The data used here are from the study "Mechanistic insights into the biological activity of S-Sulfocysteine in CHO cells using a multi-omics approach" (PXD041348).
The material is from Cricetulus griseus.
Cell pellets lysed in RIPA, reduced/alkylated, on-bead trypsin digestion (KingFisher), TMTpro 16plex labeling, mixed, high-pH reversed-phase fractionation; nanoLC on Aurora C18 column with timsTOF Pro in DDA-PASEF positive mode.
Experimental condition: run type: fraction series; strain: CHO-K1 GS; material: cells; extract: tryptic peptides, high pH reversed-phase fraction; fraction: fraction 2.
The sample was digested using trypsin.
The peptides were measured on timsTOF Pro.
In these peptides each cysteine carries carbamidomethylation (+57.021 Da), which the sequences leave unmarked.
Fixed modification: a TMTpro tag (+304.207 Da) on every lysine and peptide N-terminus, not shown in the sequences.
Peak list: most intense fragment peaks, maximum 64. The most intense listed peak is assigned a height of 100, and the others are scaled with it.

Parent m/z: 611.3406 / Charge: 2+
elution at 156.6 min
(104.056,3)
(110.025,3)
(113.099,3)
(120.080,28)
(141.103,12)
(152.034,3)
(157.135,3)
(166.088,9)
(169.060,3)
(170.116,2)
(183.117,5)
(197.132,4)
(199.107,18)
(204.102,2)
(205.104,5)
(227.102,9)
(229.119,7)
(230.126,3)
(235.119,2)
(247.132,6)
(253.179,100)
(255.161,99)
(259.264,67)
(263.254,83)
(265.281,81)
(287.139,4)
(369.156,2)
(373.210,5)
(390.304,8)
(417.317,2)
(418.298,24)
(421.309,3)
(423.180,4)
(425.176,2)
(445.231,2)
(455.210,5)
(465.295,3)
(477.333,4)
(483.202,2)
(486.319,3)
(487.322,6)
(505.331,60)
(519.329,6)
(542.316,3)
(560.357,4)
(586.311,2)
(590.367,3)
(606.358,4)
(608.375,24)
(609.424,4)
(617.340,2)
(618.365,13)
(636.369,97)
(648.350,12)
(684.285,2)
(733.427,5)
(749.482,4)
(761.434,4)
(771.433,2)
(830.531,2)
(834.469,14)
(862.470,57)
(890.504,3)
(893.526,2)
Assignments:
247.132 → y2
586.311 → y5
418.298 → b1
505.331 → b2
636.369 → b3
733.427 → b4
862.470 → b5
229.119 → y2-H2O
487.322 → b2-H2O
618.365 → b3-H2O
390.304 → a1
477.333 → a2
608.375 → a3
834.469 → a5
Best candidate: ISMPEIDL, 98%
Chemical formula: C48[13C]7H93N9[15N]2O17S; Share of listed intensity explained: 34%; Bond coverage: 6 of 7; Neutral mass: 1220.667 Da; Peptide ends: one end was not made by the enzyme; Order not shown by the fragments: D7-L8